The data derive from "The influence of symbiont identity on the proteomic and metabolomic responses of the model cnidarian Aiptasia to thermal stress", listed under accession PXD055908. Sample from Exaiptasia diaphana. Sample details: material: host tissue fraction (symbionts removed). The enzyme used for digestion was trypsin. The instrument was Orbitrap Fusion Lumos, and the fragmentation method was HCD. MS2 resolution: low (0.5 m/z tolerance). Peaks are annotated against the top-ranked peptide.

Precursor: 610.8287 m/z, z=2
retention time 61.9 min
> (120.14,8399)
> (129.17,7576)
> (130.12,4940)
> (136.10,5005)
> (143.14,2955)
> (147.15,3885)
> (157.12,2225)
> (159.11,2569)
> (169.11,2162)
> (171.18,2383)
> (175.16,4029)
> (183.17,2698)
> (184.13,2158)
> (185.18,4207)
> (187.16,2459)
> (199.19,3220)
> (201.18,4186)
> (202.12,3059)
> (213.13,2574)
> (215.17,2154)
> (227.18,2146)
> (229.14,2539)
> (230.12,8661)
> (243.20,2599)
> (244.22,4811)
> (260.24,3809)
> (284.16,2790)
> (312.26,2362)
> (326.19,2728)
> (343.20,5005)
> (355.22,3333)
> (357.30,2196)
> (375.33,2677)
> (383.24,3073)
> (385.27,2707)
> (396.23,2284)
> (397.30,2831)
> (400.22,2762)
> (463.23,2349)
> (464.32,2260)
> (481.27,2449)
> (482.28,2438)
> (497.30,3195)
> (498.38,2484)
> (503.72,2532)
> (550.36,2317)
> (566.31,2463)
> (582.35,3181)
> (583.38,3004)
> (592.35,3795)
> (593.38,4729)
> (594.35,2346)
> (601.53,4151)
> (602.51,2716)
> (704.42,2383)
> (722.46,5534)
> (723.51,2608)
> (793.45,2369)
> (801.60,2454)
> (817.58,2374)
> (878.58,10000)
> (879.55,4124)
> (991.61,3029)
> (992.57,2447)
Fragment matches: y1 +K = 147.15; y2 +L = 260.24; y3 +D = 375.33; y6 +LSF = 722.46; y8 +GV = 878.58; y9 +L = 991.61; b2 +ND = 230.12; b3 +L = 343.20; b4 +G = 400.22; y1-H2O = 129.17; y2-NH3 = 243.20; y3-H2O = 357.30; y6-H2O = 704.42; b2-NH3 = 213.13; b3-NH3 = 326.19; b4-NH3 = 383.24; b5-H2O = 481.27; parent-H2O++ = 601.53; imm F = 120.14; y6 13C = 723.51; y8 13C = 879.55; y9 13C = 992.57
Rank 1: NDLGVLSFDLK (secure, 99%)
Chemical formula: C55H89N13O18
Precursor mass error: -1.6 ppm
Cleavages seen: 7 of 10
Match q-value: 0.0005
Protein: Signal peptidase complex subunit 3 (A0A913XU24)
Position in protein: 61-71